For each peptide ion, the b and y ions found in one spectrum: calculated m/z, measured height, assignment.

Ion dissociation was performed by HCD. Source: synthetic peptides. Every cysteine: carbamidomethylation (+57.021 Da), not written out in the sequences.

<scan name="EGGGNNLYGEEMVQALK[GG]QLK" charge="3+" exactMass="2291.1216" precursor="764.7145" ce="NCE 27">
<productMz>147.113 187.071 260.197 372.242 388.255 407.761 415.157 471.790 521.324 529.200 586.845 630.393 642.284 651.366 715.887 743.477 744.398 805.348 814.515 825.930 882.472 939.493 942.573 991.412 996.515 1025.025 1041.641 1053.536 1120.454 1172.682 1251.495 1350.563 1487.789</productMz>
<h>0.20 0.09 0.08 0.04 0.18 0.04 0.03 0.11 0.11 0.05 0.08 0.35 0.11 0.08 0.07 0.37 0.66 0.09 0.68 1.00 0.32 0.20 0.79 0.06 0.04 0.04 0.29 0.06 0.25 0.09 0.14 0.07 0.04</h>
<label>"y1" "b2" "y2" "y5 2+" "y3" "y6 2+" "b5" "y7 2+" "y8 2+" "b6" "y9 2+" "y4" "b7" "y10 2+" "y11 2+" "y5" "y12 2+" "b8" "y6" "y13 2+" "y14 2+" "y15 2+" "y7" "b10" "y16 2+" "y17 2+" "y8" "y18 2+" "b11" "y9" "b12" "b13" "y12"</label>
</scan>

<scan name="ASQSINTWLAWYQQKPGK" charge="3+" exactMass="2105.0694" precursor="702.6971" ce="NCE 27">
<productMz>147.113 159.076 204.134 287.135 301.187 374.167 429.282 517.775 553.293 557.341 609.835 685.399 702.875 753.399 810.420 848.462 866.962 910.478 974.507 1034.542 1105.579 1218.663 1404.742</productMz>
<h>0.07 0.06 0.03 0.01 0.12 0.05 0.03 0.03 0.05 0.03 0.03 0.03 1.00 0.06 0.17 0.07 0.08 0.21 0.09 0.08 0.10 0.04 0.02</h>
<label>"y1" "b2" "y2" "b3" "y3" "b4" "y4" "y8 2+" "y9 2+" "y5" "y10 2+" "y6" "y11 2+" "y12 2+" "y13 2+" "y7" "y14 2+" "y15 2+" "y16 2+" "y8" "y9" "y10" "y11"</label>
</scan>

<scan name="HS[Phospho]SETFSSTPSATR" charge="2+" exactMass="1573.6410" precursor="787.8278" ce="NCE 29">
<productMz>175.119 276.167 305.065 347.204 434.236 521.139 531.289 622.187 632.336 719.368 806.400 856.287 953.469 1044.367 1054.516 1183.559 1270.591 1437.589</productMz>
<h>0.24 0.11 0.66 0.08 0.06 0.39 1.00 0.08 0.26 0.41 0.95 0.10 0.56 0.06 0.73 0.29 0.84 0.38</h>
<label>"y1" "y2" "b2" "y3" "y4" "b4" "y5" "b5" "y6" "y7" "y8" "b7" "y9" "b9" "y10" "y11" "y12" "y13"</label>
</scan>

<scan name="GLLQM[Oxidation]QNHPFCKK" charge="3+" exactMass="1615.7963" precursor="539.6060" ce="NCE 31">
<productMz>147.113 171.113 275.208 284.197 340.183 408.713 412.255 435.238 465.734 529.764 559.291 582.307 603.281 667.311 679.360 723.853 735.853 816.419 930.461 1058.520 1205.555</productMz>
<h>0.16 0.43 0.07 0.11 0.10 0.04 0.02 0.09 0.04 0.07 0.01 0.04 0.72 0.52 0.48 1.00 0.02 0.06 0.04 0.04 0.02</h>
<label>"y1" "b2" "y2" "b3" "y5 2+" "y6 2+" "b4" "y3" "y7 2+" "y8 2+" "b5" "y4" "y9 2+" "y10 2+" "y5" "y11 2+" "b12 2+" "y6" "y7" "y8" "y9"</label>
</scan>